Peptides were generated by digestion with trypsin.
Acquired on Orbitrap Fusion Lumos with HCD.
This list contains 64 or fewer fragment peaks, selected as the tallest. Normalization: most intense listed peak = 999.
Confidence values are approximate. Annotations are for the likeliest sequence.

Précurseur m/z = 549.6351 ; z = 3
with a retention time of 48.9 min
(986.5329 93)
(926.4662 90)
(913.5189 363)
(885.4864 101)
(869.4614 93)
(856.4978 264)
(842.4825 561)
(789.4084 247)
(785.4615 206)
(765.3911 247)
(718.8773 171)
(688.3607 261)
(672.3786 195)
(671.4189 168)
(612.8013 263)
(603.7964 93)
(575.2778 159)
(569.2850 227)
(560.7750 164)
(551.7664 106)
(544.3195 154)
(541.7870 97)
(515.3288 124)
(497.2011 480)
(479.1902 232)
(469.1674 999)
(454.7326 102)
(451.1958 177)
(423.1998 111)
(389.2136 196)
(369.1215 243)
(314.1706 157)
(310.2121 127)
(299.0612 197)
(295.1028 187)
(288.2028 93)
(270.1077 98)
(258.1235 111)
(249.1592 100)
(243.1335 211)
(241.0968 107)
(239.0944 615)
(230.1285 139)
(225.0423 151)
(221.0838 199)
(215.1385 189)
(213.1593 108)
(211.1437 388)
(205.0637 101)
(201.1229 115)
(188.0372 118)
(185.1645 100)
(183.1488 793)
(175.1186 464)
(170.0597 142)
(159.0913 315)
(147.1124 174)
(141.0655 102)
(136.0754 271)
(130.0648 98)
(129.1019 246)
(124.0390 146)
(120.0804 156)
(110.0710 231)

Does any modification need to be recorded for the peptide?
No.

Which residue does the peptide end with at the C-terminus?
Arginine, written R.

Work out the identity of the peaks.
175.1186  y1 +R
389.2136  y3 +VD
575.2778  y5 +AD
688.3607  y6 +I
789.4084  y7 +T
926.4662  y8 +H
569.2850  y10^2 +PN
612.8013  y11^2 +S
718.8773  y13^2 +VL
211.1437  b2 +PI
310.2121  b3 +V
454.7326  y8-H2O^2
560.7750  y10-NH3^2
603.7964  y11-H2O^2
183.1488  a2
110.0710  immonium H

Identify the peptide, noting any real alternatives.
PIVLSPNHTIADVDR (confidence 99%)